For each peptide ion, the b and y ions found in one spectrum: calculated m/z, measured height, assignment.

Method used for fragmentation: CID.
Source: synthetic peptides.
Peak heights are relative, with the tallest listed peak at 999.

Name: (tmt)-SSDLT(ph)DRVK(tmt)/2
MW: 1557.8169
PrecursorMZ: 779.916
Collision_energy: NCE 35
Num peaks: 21
317.202 20 b1
376.276 410 y1
404.234 40 b2
475.344 200 y2
519.261 629 b3
520.789 20 y6²⁺
542.747 10 b7²⁺
578.302 30 y7²⁺
592.281 140 b8²⁺
621.818 80 y8²⁺
631.445 999 y3
632.345 290 b4
746.472 769 y4
813.359 20 b5
927.486 50 y5
928.386 500 b6
1040.570 200 y6
1084.487 120 b7
1155.597 20 y7
1183.556 140 b8
1242.629 20 y8

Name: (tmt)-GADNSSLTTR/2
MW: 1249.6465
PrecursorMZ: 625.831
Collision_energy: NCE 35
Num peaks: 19
276.167 20 y2
287.192 50 b1
358.229 70 b2
377.214 50 y3
447.220 30 y8²⁺
473.256 999 b3
482.738 10 y9²⁺
490.298 70 y4
577.330 130 y5
587.299 200 b4
664.362 80 y6
674.331 90 b5
761.363 270 b6
778.405 999 y7
874.447 240 b7
893.432 100 y8
964.469 30 y9
975.494 140 b8
1076.542 100 b9

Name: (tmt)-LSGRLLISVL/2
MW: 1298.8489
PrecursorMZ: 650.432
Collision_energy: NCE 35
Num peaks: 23
231.170 30 y2
343.254 100 b1
378.750 50 b5²⁺
407.281 10 y7²⁺
430.286 30 b2
431.286 10 y4
435.292 140 b6²⁺
435.792 40 y8²⁺
479.308 40 y9²⁺
487.308 30 b3
491.834 300 b7²⁺
535.350 829 b8²⁺
544.370 70 y5
584.884 999 b9²⁺
643.409 40 b4
756.493 10 b5
813.556 10 y7
869.577 60 b6
870.577 80 y8
957.609 280 y9
982.661 100 b7
1069.693 100 b8
1168.761 20 b9

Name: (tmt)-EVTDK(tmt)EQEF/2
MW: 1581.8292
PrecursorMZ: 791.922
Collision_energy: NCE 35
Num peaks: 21
359.213 180 b1
423.187 20 y3
455.248 10 y5²⁺
458.281 120 b2
512.761 40 y6²⁺
516.310 120 b5²⁺
552.230 30 y4
559.329 80 b3
563.285 100 y7²⁺
580.832 340 b6²⁺
612.819 30 y8²⁺
644.861 500 b7²⁺
674.356 649 b4
709.382 999 b8²⁺
909.488 609 y5
1024.515 80 y6
1031.614 30 b5
1125.562 140 y7
1160.656 40 b6
1224.631 160 y8
1288.715 10 b7

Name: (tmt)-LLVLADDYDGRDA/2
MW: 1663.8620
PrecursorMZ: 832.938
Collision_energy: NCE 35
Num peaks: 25
343.254 390 b1
361.183 30 y3
418.204 699 y4
456.338 400 b2
499.197 40 y9²⁺
533.231 60 y5
555.407 480 b3
605.273 40 y11²⁺
661.815 60 y12²⁺
668.491 500 b4
696.295 819 y6
730.901 350 b11²⁺
739.528 400 b5
788.414 849 b12²⁺
811.322 999 y7
854.555 679 b6
926.349 130 y8
969.582 889 b7
997.386 290 y9
1110.470 340 y10
1132.645 130 b8
1209.538 260 y11
1247.672 699 b9
1304.694 60 b10
1322.622 350 y12

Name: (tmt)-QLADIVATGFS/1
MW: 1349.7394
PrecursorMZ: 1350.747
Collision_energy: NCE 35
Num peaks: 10
471.313 80 b2
542.350 100 b3
657.377 819 b4
770.461 669 b5
869.529 999 b6
880.441 10 y9
940.567 679 b7
1041.614 549 b8
1098.636 280 b9
1245.704 699 b10

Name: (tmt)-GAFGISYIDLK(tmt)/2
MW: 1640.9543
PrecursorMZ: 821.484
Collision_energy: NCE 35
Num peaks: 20
287.192 40 b1
358.229 90 b2
376.276 150 y1
489.360 869 y2
505.297 120 b3
562.319 240 b4
604.387 150 y3
675.403 250 b5
717.471 100 y4
762.435 140 b6
880.534 110 y5
925.498 130 b7
967.566 340 y6
1038.582 140 b8
1080.650 70 y7
1137.672 180 y8
1153.609 999 b9
1266.693 100 b10
1284.740 120 y9
1355.777 30 y10

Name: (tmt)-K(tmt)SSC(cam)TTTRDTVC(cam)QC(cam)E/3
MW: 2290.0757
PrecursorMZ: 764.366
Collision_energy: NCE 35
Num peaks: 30
294.218 20 b1²⁺
308.091 151 y2
337.734 20 b2²⁺
381.250 40 b3²⁺
436.150 30 y3
461.265 71 b4²⁺
511.789 50 b5²⁺
562.313 40 b6²⁺
587.428 40 b1
596.180 131 y4
612.837 50 b7²⁺
674.460 20 b2
685.787 424 y11²⁺
690.887 91 b8²⁺
695.249 50 y5
748.401 202 b9²⁺
796.296 50 y6
798.924 353 b10²⁺
848.459 404 b11²⁺
911.323 20 y7
921.523 10 b4
928.474 282 b12²⁺
992.503 999 b13²⁺
1022.570 30 b5
1067.424 444 y8
1072.519 40 b14²⁺
1168.472 30 y9
1269.520 30 y10
1370.568 30 y11
1704.662 10 y14

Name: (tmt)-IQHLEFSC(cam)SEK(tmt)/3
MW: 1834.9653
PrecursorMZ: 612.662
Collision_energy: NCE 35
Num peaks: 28
304.690 140 b3²⁺
343.254 140 b1
361.232 110 b4²⁺
376.276 420 y1
420.210 10 y5²⁺
425.753 729 b5²⁺
471.313 150 b2
493.744 50 y6²⁺
499.287 509 b6²⁺
505.318 270 y2
542.803 689 b7²⁺
558.266 40 y7²⁺
592.350 689 y3
608.372 30 b3
622.818 70 b8²⁺
666.334 110 b9²⁺
683.337 60 y9²⁺
721.456 170 b4
730.856 170 b10²⁺
747.366 200 y10²⁺
752.381 220 y4
839.413 999 y5
850.498 120 b5
986.481 140 y6
997.567 40 b6
1084.599 20 b7
1115.524 60 y7
1228.608 10 y8

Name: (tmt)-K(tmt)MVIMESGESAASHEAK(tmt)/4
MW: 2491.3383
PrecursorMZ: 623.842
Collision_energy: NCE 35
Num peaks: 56
188.642 10 y1²⁺
267.487 40 y5³⁺
291.166 10 y6³⁺
294.218 80 b1²⁺
314.845 20 y7³⁺
343.856 20 y8³⁺
357.211 310 y4²⁺
359.738 150 b2²⁺
376.276 380 y1
386.870 30 y9³⁺
400.727 80 y5²⁺
405.877 10 y10³⁺
409.272 230 b3²⁺
434.888 40 y11³⁺
436.245 80 y6²⁺
447.313 999 y2
465.814 240 b4²⁺
471.764 80 y7²⁺
477.902 30 y12³⁺
515.280 230 y8²⁺
521.582 40 y13³⁺
531.334 290 b5²⁺
559.277 170 y14³⁺
576.355 969 y3
579.801 100 y9²⁺
587.428 110 b1
592.300 599 y15³⁺
595.856 460 b6²⁺
608.312 380 y10²⁺
635.980 50 y16³⁺
639.372 450 b7²⁺
651.828 160 y11²⁺
667.882 210 b8²⁺
682.685 759 b15³⁺
706.364 350 b16³⁺
713.414 360 y4
716.349 150 y12²⁺
718.469 160 b2
732.404 719 b9²⁺
775.920 599 b10²⁺
781.870 160 y13²⁺
800.446 240 y5
811.438 509 b11²⁺
817.537 60 b3
838.412 150 y14²⁺
846.957 789 b12²⁺
871.484 120 y6
887.946 60 y15²⁺
890.473 549 b13²⁺
930.621 80 b4
942.521 20 y7
953.466 30 y16²⁺
1023.524 10 b15²⁺
1029.553 20 y8
1061.661 30 b5
1190.704 20 b6

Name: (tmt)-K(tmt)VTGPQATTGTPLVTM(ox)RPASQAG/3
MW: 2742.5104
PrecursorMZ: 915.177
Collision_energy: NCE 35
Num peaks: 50
343.683 20 y7²⁺
394.276 30 b3²⁺
422.786 30 b4²⁺
471.313 20 b5²⁺
517.258 10 y10²⁺
530.257 50 y6
535.342 280 b6²⁺
570.861 270 b7²⁺
587.428 70 b1
621.385 330 b8²⁺
622.327 240 y12²⁺
671.908 340 b9²⁺
672.851 60 y13²⁺
686.358 120 y7
700.419 390 b10²⁺
701.361 50 y14²⁺
750.943 999 b11²⁺
751.885 659 y15²⁺
787.544 70 b3
799.469 70 b12²⁺
802.409 30 y16²⁺
833.393 90 y8
837.928 20 y17²⁺
844.566 190 b4
856.011 310 b13²⁺
905.546 30 b14²⁺
934.441 240 y9
941.618 10 b5
950.483 20 y19²⁺
956.069 40 b15²⁺
978.994 10 y20²⁺
1029.587 20 b16²⁺
1033.510 150 y10
1069.677 70 b6
1107.638 120 b17²⁺
1140.714 80 b7
1146.594 50 y11
1191.683 50 b19²⁺
1235.199 20 b20²⁺
1241.762 70 b8
1243.646 659 y12
1299.228 10 b21²⁺
1342.809 50 b9
1344.694 60 y13
1399.831 30 b10
1401.715 130 y14
1500.879 170 b11
1502.763 80 y15
1603.811 30 y16
1674.848 20 y17

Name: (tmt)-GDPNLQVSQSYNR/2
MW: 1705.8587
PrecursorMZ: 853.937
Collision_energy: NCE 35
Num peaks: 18
287.192 50 b1
402.219 879 b2
452.225 10 y3
539.257 40 y4
613.314 50 b4
667.316 20 y5
726.398 70 b5
754.348 130 y6
953.525 120 b7
981.475 70 y8
1040.557 30 b8
1094.559 40 y9
1168.616 30 b9
1255.648 20 b10
1305.655 999 y11
1418.711 10 b11
1420.682 20 y12
1532.754 30 b12

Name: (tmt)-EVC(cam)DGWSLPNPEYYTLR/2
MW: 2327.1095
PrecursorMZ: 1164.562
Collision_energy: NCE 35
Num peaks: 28
359.213 90 b1
389.251 10 y3
458.281 100 b2
552.314 40 y4
618.312 70 b3
715.377 240 y5
733.339 999 b4
790.360 120 b5
844.420 20 y6
935.925 20 y15²⁺
941.473 290 y7
976.440 270 b6
1055.516 50 y8
1063.472 300 b7
1152.568 420 y9
1176.556 220 b8
1265.652 180 y10
1273.608 20 b9
1352.684 290 y11
1387.651 170 b10
1538.764 60 y12
1595.785 809 y13
1613.747 70 b12
1710.812 60 y14
1776.810 20 b13
1870.843 90 y15
1939.873 20 b14
1969.911 70 y16

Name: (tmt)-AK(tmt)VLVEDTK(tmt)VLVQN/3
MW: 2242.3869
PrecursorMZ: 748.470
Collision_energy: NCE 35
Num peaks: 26
261.119 19 y2
329.736 38 b2²⁺
360.188 19 y3
379.270 94 b3²⁺
435.812 226 b4²⁺
485.347 132 b5²⁺
549.868 170 b6²⁺
572.340 19 y5
607.381 528 b7²⁺
657.905 38 b8²⁺
658.465 38 b2
757.534 19 b3
836.534 340 b9²⁺
870.618 19 b4
886.068 471 b10²⁺
929.598 19 y6
942.610 735 b11²⁺
969.686 38 b5
972.101 19 y13²⁺
992.145 999 b12²⁺
1030.646 94 y7
1056.174 151 b13²⁺
1145.673 38 y8
1213.756 38 b7
1274.715 38 y9
1373.784 19 y10